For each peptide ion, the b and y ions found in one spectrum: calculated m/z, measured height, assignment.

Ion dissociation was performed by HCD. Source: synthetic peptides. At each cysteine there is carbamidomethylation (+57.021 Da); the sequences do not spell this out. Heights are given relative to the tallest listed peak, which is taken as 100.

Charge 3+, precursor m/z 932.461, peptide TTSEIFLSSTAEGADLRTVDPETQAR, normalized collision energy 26
- 203.103|4% "b2"
- 419.177|14% "b4"
- 532.261|8% "b5"
- 643.347|13% "y11^2"
- 679.330|5% "b6"
- 700.860|2% "y12^2"
- 701.358|30% "y6"
- 764.889|11% "y14^2"
- 792.414|2% "b7"
- 816.385|2% "y7"
- 829.411|9% "y15^2"
- 864.929|15% "y16^2"
- 915.453|20% "y8"
- 958.969|36% "y18^2"
- 1002.485|89% "y19^2"
- 1059.027|55% "y20^2"
- 1132.561|100% "y21^2"
- 1189.103|25% "y22^2"
- 1253.625|7% "y23^2"
- 1285.686|2% "y11"
- 1297.141|18% "y24^2"

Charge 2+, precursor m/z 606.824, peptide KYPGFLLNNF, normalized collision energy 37
- 166.086|100% "y1"
- 280.129|50% "y2"
- 292.166|65% "b2"
- 389.218|8% "b3"
- 394.172|12% "y3"
- 410.242|4% "b7^2"
- 446.240|8% "b4"
- 593.308|65% "b5"
- 706.392|69% "b6"
- 819.476|27% "b7"
- 921.483|8% "y8"
- 933.519|15% "b8"
- 1047.562|4% "b9"

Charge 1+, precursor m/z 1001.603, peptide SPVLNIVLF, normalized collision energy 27
- 185.092|3% "b2"
- 279.170|2% "y2"
- 284.160|30% "b3"
- 378.239|2% "y3"
- 397.245|28% "b4"
- 511.287|74% "b5"
- 605.366|1% "y5"
- 624.372|100% "b6"
- 723.440|49% "b7"
- 836.524|12% "b8"

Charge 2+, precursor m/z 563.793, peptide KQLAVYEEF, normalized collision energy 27
- 166.086|100% "y1"
- 257.161|3% "b2"
- 295.129|19% "y2"
- 352.211|1% "b6^2"
- 370.245|12% "b3"
- 416.732|5% "b7^2"
- 424.171|5% "y3"
- 441.282|13% "b4"
- 481.253|2% "b8^2"
- 540.350|74% "b5"
- 587.235|12% "y4"
- 703.414|38% "b6"
- 832.456|57% "b7"
- 961.499|51% "b8"

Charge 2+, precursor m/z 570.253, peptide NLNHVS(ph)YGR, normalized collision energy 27
- 175.119|40% "y1"
- 228.134|100% "b2"
- 232.140|16% "y2"
- 342.177|25% "b3"
- 395.204|59% "y3"
- 399.668|24% "y6^2"
- 456.690|91% "y7^2"
- 479.236|65% "b4"
- 578.305|51% "b5"
- 661.271|27% "y5"
- 798.329|45% "y6"
- 912.372|61% "y7"
- 965.388|10% "b8"

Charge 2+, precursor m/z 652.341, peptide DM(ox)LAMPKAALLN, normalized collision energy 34
- 133.061|55% "y1"
- 246.145|22% "y2"
- 263.070|100% "b2"
- 376.154|53% "b3"
- 437.712|2% "b8^2"
- 447.191|36% "b4"
- 473.230|2% "b9^2"
- 578.231|7% "b5"
- 629.398|2% "y6"
- 726.451|29% "y7"
- 857.491|9% "y8"
- 874.416|2% "b8"
- 928.528|6% "y9"
- 945.453|7% "b9"
- 1041.613|5% "y10"
- 1058.537|6% "b10"

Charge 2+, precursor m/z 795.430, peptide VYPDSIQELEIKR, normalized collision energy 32
- 175.119|15% "y1"
- 263.139|8% "b2"
- 303.214|6% "y2"
- 416.298|6% "y3"
- 545.341|7% "y4"
- 558.325|14% "y9^2"
- 615.838|5% "y10^2"
- 658.425|12% "y5"
- 664.364|100% "y11^2"
- 745.896|20% "y12^2"
- 787.467|19% "y6"
- 803.393|2% "b7"
- 915.526|42% "y7"
- 1028.610|12% "y8"
- 1115.642|21% "y9"
- 1230.669|17% "y10"
- 1327.722|56% "y11"

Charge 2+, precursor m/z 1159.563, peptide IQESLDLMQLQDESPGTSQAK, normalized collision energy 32
- 147.113|3% "y1"
- 218.150|7% "y2"
- 242.150|33% "b2"
- 346.208|5% "y3"
- 371.193|13% "b3"
- 433.241|15% "y4"
- 458.225|10% "b4"
- 534.288|6% "y5"
- 571.309|3% "b5"
- 591.310|6% "y6"
- 686.336|17% "b6"
- 688.362|100% "y7"
- 775.394|33% "y8"
- 799.420|7% "b7"
- 904.437|20% "y9"
- 930.460|8% "b8"
- 1019.464|27% "y10"
- 1058.519|5% "b9"
- 1147.523|21% "y11"
- 1171.603|2% "b10"
- 1260.607|27% "y12"
- 1388.665|22% "y13"
- 1519.706|22% "y14"
- 1632.790|7% "y15"
- 1727.816|2% "b15"
- 1747.817|9% "y16"
- 1860.901|3% "y17"

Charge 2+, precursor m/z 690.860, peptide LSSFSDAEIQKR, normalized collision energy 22
- 175.119|14% "y1"
- 201.123|11% "b2"
- 288.155|5% "b3"
- 303.214|7% "y2"
- 431.272|14% "y3"
- 435.224|4% "b4"
- 473.751|9% "y8^2"
- 522.256|4% "b5"
- 544.357|14% "y4"
- 547.285|29% "y9^2"
- 590.801|100% "y10^2"
- 634.318|46% "y11^2"
- 637.283|21% "b6"
- 708.320|3% "b7"
- 744.436|43% "y6"
- 837.362|8% "b8"
- 859.463|31% "y7"
- 946.495|43% "y8"
- 950.447|4% "b9"
- 1078.505|3% "b10"
- 1093.564|11% "y9"
- 1180.596|14% "y10"
- 1206.600|5% "b11"

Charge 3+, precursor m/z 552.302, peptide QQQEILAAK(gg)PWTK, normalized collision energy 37
- 147.113|9% "y1"
- 248.160|16% "y2"
- 257.124|12% "b2"
- 385.183|14% "b3"
- 387.219|3% "y5^2"
- 422.737|3% "y6^2"
- 434.240|12% "y3"
- 514.226|17% "b4"
- 531.293|100% "y4"
- 627.310|18% "b5"
- 740.394|3% "b6"
- 773.430|17% "y5"
- 844.468|16% "y6"
- 882.468|2% "b8"
- 915.505|23% "y7"
- 1028.589|6% "y8"

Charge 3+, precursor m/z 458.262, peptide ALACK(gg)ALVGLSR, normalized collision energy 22
- 175.119|1% "y1"
- 185.128|20% "b2"
- 256.166|4% "b3"
- 262.151|5% "y2"
- 266.166|11% "y5^2"
- 322.708|3% "y6^2"
- 329.671|2% "b5^2"
- 365.189|6% "b6^2"
- 375.235|7% "y3"
- 416.196|4% "b4"
- 421.731|9% "b7^2"
- 432.257|100% "y4"
- 471.265|5% "b8^2"
- 479.296|4% "y8^2"
- 531.325|50% "y5"
- 559.311|12% "y9^2"
- 594.830|54% "y10^2"
- 644.409|12% "y6"
- 651.372|4% "y11^2"
- 715.446|6% "y7"
- 729.371|14% "b6"
- 842.455|22% "b7"
- 941.524|2% "b8"
- 957.584|3% "y8"
- 998.545|2% "b9"